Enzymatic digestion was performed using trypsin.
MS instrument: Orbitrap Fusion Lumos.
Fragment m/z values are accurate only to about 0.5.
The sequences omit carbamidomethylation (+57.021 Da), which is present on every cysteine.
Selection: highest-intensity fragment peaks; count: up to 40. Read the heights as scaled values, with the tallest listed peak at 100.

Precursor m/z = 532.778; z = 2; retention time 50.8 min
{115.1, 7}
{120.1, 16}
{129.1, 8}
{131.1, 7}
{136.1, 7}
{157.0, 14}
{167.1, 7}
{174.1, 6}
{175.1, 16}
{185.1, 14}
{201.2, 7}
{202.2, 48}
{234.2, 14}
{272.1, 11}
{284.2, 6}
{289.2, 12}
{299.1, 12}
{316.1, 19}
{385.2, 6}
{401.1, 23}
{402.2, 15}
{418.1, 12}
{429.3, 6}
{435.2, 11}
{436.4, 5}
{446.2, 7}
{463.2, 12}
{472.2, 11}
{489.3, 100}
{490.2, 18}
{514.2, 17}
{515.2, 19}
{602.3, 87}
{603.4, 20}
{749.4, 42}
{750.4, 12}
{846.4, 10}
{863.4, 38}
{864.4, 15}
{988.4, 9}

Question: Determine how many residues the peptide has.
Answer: It contains 9 residues.

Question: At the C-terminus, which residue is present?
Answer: Residue: arginine (R).

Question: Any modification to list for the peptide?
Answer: No modification to report.

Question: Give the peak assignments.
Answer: 175.1 y1 +R | 289.2 y2 +N | 402.2 y3 +L | 489.3 y4 +S | 602.3 y5 +I | 749.4 y6 +F | 863.4 y7 +N | 202.2 b2 +SN | 316.1 b3 +N | 463.2 b4 +F | 157.0 y1-H2O | 272.1 y2-NH3 | 385.2 y3-NH3 | 472.2 y4-NH3 | 846.4 y7-NH3 | 185.1 b2-NH3 | 299.1 b3-NH3 | 446.2 b4-NH3 | 174.1 a2 | 435.2 a4 | 120.1 imm. F | 490.2 y4 isotope | 603.4 y5 isotope | 750.4 y6 isotope | 864.4 y7 isotope

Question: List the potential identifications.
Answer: SNNFISLNR
Posterior probability: 99%

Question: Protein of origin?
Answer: guanylate cyclase (PBANKA_0910300, A0A509ALT1), residues 3328 to 3336.

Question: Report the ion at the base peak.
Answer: It is y4 at m/z 489.3: the last 4 residues (SLNR), charge 1+.

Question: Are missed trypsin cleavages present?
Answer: Zero missed sites.

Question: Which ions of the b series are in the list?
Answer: b2, b3 and b4.